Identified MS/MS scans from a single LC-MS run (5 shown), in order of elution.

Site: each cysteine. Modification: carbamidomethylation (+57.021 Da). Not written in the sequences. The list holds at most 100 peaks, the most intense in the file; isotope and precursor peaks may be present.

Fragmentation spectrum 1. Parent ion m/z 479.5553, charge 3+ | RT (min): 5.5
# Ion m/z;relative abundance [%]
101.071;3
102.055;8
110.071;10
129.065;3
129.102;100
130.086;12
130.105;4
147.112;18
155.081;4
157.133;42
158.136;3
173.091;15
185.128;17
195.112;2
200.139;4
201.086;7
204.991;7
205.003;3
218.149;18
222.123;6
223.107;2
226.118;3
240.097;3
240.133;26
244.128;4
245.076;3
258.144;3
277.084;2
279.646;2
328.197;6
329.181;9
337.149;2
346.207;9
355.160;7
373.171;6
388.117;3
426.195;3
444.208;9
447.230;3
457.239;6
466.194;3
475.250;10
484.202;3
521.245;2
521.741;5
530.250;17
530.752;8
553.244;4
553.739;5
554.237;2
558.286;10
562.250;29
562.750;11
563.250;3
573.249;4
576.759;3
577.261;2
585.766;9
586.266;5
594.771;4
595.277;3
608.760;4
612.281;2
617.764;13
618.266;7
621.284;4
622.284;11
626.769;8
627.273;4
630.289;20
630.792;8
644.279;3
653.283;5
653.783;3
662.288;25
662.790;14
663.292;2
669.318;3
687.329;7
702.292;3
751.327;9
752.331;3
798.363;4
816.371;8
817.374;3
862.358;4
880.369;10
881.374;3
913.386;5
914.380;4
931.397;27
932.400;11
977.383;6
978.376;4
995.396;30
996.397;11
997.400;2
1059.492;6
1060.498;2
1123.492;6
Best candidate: LAEKDEEM[+15.9949]EQAK (0.99)
Molecular formula: C58H97N15O25S | Share of listed intensity explained: 85% | Bond coverage: 11 of 11 | Order taken from the database: none
Interpreted peaks:
147.112: y(1)+
218.149: y(2)+
346.207: y(3)+
475.250: y(4)+
622.284: y(5)+
751.327: y(6)+
880.369: y(7)+
995.396: y(8)+
1123.492: y(9)+
562.250: y(9)++
626.769: y(10)++
662.288: y(11)++
185.128: b(2)+
129.102: y(1)-H2O+
130.086: y(1)-NH3+
200.139: y(2)-H2O+
328.197: y(3)-H2O+
329.181: y(3)-NH3+
457.239: y(4)-H2O+
558.286: y(5)-CH4SO+
687.329: y(6)-CH4SO+
816.371: y(7)-CH4SO+
862.358: y(7)-H2O+
931.397: y(8)-CH4SO+
977.383: y(8)-H2O+
1059.492: y(9)-CH4SO+
530.250: y(9)-CH4SO++
553.244: y(9)-H2O++
553.739: y(9)-NH3++
594.771: y(10)-CH4SO++
617.764: y(10)-H2O++
630.289: y(11)-CH4SO++
653.283: y(11)-H2O++
157.133: a(2)+
173.091: int(AE-CO)
201.086: int(AE)
240.133: int(EK-H2O)
244.128: int(KD)
245.076: int(DE)
258.144: int(EK)
277.084: int(EM[+15.9949])
355.160: int(EKD-H2O)
373.171: int(EKD)
444.208: int(AEKD)
101.071: immonium Q
102.055: immonium E
130.105: y(1)-H2O+ 13C
158.136: a(2)+ 13C
530.752: y(9)-CH4SO++ 13C
554.237: y(9)-NH3++ 13C
562.750: y(9)++ 13C
563.250: y(9)++ 13C2
595.277: y(10)-CH4SO++ 13C
618.266: y(10)-H2O++ 13C
627.273: y(10)++ 13C
630.792: y(11)-CH4SO++ 13C
653.783: y(11)-H2O++ 13C
662.790: y(11)++ 13C
663.292: y(11)++ 13C2
752.331: y(6)+ 13C
817.374: y(7)-CH4SO+ 13C
881.374: y(7)+ 13C
932.400: y(8)-CH4SO+ 13C
996.397: y(8)+ 13C
997.400: y(8)+ 13C2
1060.498: y(9)-CH4SO+ 13C

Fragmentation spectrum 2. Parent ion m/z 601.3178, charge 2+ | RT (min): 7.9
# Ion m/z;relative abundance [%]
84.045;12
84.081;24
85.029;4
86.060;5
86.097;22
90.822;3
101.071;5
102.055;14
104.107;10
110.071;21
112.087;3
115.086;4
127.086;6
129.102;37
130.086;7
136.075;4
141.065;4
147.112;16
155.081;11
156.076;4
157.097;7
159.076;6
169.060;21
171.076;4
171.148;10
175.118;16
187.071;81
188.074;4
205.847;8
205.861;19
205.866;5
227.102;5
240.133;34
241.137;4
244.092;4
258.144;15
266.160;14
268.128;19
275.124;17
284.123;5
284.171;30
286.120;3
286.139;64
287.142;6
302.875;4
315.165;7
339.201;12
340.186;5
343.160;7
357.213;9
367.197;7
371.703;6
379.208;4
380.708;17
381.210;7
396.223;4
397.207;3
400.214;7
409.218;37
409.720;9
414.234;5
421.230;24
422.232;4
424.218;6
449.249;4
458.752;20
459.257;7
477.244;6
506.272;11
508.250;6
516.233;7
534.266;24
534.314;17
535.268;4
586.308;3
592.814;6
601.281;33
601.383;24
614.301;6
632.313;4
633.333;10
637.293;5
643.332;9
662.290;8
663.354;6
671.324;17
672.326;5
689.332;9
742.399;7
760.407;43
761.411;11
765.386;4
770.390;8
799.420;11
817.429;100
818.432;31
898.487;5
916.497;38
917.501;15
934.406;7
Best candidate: EGVVGPELHHK (0.99)
Molecular formula: C53H84N16O16 | Share of listed intensity explained: 69% | Bond coverage: 9 of 10 | Order taken from the database: E1-G2
Interpreted peaks:
147.112: y(1)+
284.171: y(2)+
421.230: y(3)+
534.314: y(4)+
663.354: y(5)+
760.407: y(6)+
380.708: y(6)++
817.429: y(7)+
409.218: y(7)++
916.497: y(8)+
458.752: y(8)++
187.071: b(2)+
286.139: b(3)+
129.102: y(1)-H2O+
130.086: y(1)-NH3+
266.160: y(2)-H2O+
742.399: y(6)-H2O+
371.703: y(6)-H2O++
799.420: y(7)-H2O+
400.214: y(7)-H2O++
898.487: y(8)-H2O+
169.060: b(2)-H2O+
268.128: b(3)-H2O+
367.197: b(4)-H2O+
424.218: b(5)-H2O+
102.055: a(1)+
159.076: a(2)+
258.144: a(3)+
127.086: int(GP-CO)
155.081: int(GP)
157.097: int(GV)
227.102: int(PE)
275.124: int(HH)
284.123: int(GPE)
340.186: int(PEL)
397.207: int(GPEL)
477.244: int(PELH)
614.301: int(PELHH)
84.045: immonium E-H2O
84.081: immonium K-NH3
86.097: immonium L/I
110.071: immonium H
188.074: b(2)+ 13C
287.142: b(3)+ 13C
381.210: y(6)++ 13C
409.720: y(7)++ 13C
422.232: y(3)+ 13C
459.257: y(8)++ 13C
761.411: y(6)+ 13C
818.432: y(7)+ 13C
917.501: y(8)+ 13C

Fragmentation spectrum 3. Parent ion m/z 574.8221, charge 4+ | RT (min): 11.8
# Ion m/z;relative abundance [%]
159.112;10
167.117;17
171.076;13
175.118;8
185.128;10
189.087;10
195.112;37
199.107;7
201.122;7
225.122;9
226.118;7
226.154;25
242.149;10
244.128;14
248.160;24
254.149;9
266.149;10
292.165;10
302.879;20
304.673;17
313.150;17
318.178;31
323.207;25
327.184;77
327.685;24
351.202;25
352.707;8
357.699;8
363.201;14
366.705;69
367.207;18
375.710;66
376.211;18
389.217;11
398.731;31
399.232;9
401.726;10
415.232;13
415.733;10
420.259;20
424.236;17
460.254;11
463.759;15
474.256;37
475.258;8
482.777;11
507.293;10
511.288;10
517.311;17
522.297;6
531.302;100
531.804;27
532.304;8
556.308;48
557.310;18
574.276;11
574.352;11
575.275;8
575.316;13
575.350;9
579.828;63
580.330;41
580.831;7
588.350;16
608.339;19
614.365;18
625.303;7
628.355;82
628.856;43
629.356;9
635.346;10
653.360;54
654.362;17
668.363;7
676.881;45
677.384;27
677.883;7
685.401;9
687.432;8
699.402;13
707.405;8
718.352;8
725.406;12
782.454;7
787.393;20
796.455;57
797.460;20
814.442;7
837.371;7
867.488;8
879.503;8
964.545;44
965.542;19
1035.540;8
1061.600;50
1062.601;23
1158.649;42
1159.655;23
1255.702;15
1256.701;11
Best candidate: AATSPKPPPPPPPPPAPPKPETK (0.99)
Molecular formula: C108H170N26O29 | Share of listed intensity explained: 84% | Bond coverage: 15 of 22 | Order taken from the database: A1-T3, S4-K6, P18-K19, P20-E21, T22-K23
Interpreted peaks:
248.160: y(2)+
474.256: y(4)+
699.402: y(6)+
796.455: y(7)+
398.731: y(7)++
867.488: y(8)+
964.545: y(9)+
482.777: y(9)++
1061.600: y(10)+
531.302: y(10)++
1158.649: y(11)+
579.828: y(11)++
1255.702: y(12)+
628.355: y(12)++
676.881: y(13)++
725.406: y(14)++
244.128: b(3)+
556.308: b(6)+
653.360: b(7)+
327.184: b(7)++
375.710: b(8)++
424.236: b(9)++
608.339: b(19)+++
522.297: y(10)-H2O++
668.363: y(13)-NH3++
226.118: b(3)-H2O+
313.150: b(4)-H2O+
635.346: b(7)-H2O+
318.178: b(7)-H2O++
366.705: b(8)-H2O++
415.232: b(9)-H2O++
463.759: b(10)-H2O++
167.117: int(PP-CO)
171.076: int(TS-H2O)
189.087: int(TS)
195.112: int(PP)
226.154: int(PK)
266.149: int(PPA)
292.165: int(PPP)
323.207: int(PKP)
363.201: int(PPPA)
389.217: int(PPPP)
420.259: int(PKPP)
460.254: int(PPPPA)
517.311: int(PKPPP)
557.310: int(PPPPPA)
588.350: int(PPAPPK)
614.365: int(PKPPPP)
327.685: b(7)++ 13C
367.207: b(8)-H2O++ 13C
376.211: b(8)++ 13C
399.232: y(7)++ 13C
415.733: b(9)-H2O++ 13C
475.258: y(4)+ 13C
531.804: y(10)++ 13C
532.304: y(10)++ 13C2
580.330: y(11)++ 13C
580.831: y(11)++ 13C2
628.856: y(12)++ 13C
629.356: y(12)++ 13C2
654.362: b(7)+ 13C
677.384: y(13)++ 13C
677.883: y(13)++ 13C2
797.460: y(7)+ 13C
965.542: y(9)+ 13C
1062.601: y(10)+ 13C
1159.655: y(11)+ 13C
1256.701: y(12)+ 13C

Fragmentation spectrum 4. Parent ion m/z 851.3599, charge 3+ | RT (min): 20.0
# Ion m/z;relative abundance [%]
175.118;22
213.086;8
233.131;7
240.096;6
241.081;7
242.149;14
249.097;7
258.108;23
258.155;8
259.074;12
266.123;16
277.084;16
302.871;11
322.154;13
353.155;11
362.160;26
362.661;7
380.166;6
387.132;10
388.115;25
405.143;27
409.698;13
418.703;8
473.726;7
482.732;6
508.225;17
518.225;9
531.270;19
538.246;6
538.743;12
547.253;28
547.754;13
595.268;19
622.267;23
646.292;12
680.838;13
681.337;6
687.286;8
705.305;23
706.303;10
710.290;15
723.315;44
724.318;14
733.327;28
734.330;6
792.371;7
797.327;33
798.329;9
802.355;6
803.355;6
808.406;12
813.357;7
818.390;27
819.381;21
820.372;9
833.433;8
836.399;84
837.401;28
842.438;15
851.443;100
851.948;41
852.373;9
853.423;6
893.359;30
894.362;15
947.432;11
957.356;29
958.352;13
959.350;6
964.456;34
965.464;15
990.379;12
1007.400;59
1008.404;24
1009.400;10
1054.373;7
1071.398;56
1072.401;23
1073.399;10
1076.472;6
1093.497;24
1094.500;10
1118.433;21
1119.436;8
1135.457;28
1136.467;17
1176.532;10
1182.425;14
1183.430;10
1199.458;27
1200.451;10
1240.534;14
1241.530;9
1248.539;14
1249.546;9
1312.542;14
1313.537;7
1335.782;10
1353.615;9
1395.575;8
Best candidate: HQNQNTIQEM[+15.9949]LQNCSDCLM[+15.9949]R (0.99)
Molecular formula: C98H162N34O38S4 | Share of listed intensity explained: 77% | Bond coverage: 17 of 19 | Order taken from the database: H1-Q2, C17-L18
Interpreted peaks:
175.118: y(1)+
322.154: y(2)+
595.268: y(4)+
710.290: y(5)+
797.327: y(6)+
957.356: y(7)+
1071.398: y(8)+
1199.458: y(9)+
1312.542: y(10)+
266.123: b(2)+
380.166: b(3)+
508.225: b(4)+
622.267: b(5)+
723.315: b(6)+
362.160: b(6)++
836.399: b(7)+
418.703: b(7)++
964.456: b(8)+
482.732: b(8)++
1093.497: b(9)+
547.253: b(9)++
1240.534: b(10)+
1353.615: b(11)+
258.155: y(2)-CH4SO+
531.270: y(4)-CH4SO+
646.292: y(5)-CH4SO+
733.327: y(6)-CH4SO+
893.359: y(7)-CH4SO+
1007.400: y(8)-CH4SO+
1054.373: y(8)-NH3+
1182.425: y(9)-NH3+
1248.539: y(10)-CH4SO+
1395.575: y(11)-CH4SO+
1135.457: y(18)-NH3++
249.097: b(2)-NH3+
705.305: b(6)-H2O+
353.155: b(6)-H2O++
818.390: b(7)-H2O+
409.698: b(7)-H2O++
947.432: b(8)-NH3+
473.726: b(8)-H2O++
1076.472: b(9)-NH3+
538.246: b(9)-H2O++
538.743: b(9)-NH3++
1176.532: b(10)-CH4SO+
808.406: a(7)+
240.096: int(QE-H2O)
242.149: int(IQ)
258.108: int(QE)
259.074: int(EM[+15.9949]-H2O)
277.084: int(EM[+15.9949])
387.132: int(QEM[+15.9949]-H2O)
405.143: int(QEM[+15.9949])
518.225: int(IQEM[+15.9949])
362.661: b(6)++ 13C
547.754: b(9)++ 13C
706.303: b(6)-H2O+ 13C
724.318: b(6)+ 13C
734.330: y(6)-CH4SO+ 13C
798.329: y(6)+ 13C
837.401: b(7)+ 13C
894.362: y(7)-CH4SO+ 13C
958.352: y(7)+ 13C
959.350: y(7)+ 13C2
965.464: b(8)+ 13C
1008.404: y(8)-CH4SO+ 13C
1009.400: y(8)-CH4SO+ 13C2
1072.401: y(8)+ 13C
1073.399: y(8)+ 13C2
1094.500: b(9)+ 13C
1183.430: y(9)-NH3+ 13C
1200.451: y(9)+ 13C
1241.530: b(10)+ 13C
1249.546: y(10)-CH4SO+ 13C
1313.537: y(10)+ 13C

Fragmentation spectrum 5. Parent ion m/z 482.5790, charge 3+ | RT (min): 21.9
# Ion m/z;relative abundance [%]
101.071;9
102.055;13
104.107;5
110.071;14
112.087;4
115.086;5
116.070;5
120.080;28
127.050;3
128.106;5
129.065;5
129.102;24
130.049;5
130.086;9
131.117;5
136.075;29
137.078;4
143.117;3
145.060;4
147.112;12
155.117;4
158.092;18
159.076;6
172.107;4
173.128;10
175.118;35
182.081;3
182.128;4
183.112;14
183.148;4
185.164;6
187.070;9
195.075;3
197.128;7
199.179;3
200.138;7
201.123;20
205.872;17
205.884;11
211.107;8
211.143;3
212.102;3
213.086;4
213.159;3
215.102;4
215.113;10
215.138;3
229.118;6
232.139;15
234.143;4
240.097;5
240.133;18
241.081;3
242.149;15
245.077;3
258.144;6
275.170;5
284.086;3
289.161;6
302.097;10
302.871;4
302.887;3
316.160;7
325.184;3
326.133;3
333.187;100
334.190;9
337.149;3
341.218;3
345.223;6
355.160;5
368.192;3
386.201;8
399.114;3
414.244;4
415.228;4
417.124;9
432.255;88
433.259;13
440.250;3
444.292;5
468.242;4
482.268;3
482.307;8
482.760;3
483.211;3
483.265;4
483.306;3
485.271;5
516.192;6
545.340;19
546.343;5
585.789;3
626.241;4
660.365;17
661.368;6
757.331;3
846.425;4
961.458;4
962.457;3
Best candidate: GSIQVDGEDLVTGR (0.99)
Molecular formula: C59H100N18O24 | Share of listed intensity explained: 62% | Bond coverage: 11 of 13 | Order taken from the database: G1-S2, G7-E8
Interpreted peaks:
175.118: y(1)+
232.139: y(2)+
333.187: y(3)+
432.255: y(4)+
545.340: y(5)+
660.365: y(6)+
846.425: y(8)+
961.458: y(9)+
145.060: b(2)+
258.144: b(3)+
386.201: b(4)+
485.271: b(5)+
158.092: y(1)-NH3+
215.113: y(2)-NH3+
316.160: y(3)-NH3+
414.244: y(4)-H2O+
415.228: y(4)-NH3+
585.789: y(11)-H2O++
127.050: b(2)-H2O+
240.133: b(3)-H2O+
368.192: b(4)-H2O+
468.242: b(5)-NH3+
159.076: int(TG)
173.128: int(SI-CO)
183.112: int(SI-H2O)
185.164: int(LV-CO)
187.070: int(GE)
201.123: int(SI)
213.159: int(LV)
215.102: int(VD)
229.118: int(DL)
242.149: int(IQ)
245.077: int(ED)
284.086: int(DGE-H2O)
302.097: int(DGE)
341.218: int(IQV)
417.124: int(DGED)
101.071: immonium Q
102.055: immonium E
112.087: immonium R-NH3
334.190: y(3)+ 13C
433.259: y(4)+ 13C
546.343: y(5)+ 13C
661.368: y(6)+ 13C
962.457: y(9)+ 13C

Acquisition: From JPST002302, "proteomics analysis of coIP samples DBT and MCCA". Source species: Mus musculus. Sample conditions: genotype: wild type; treatment: anti-MCCA antibody pull-down. The digestion used trypsin. These are HCD spectra acquired on Q Exactive.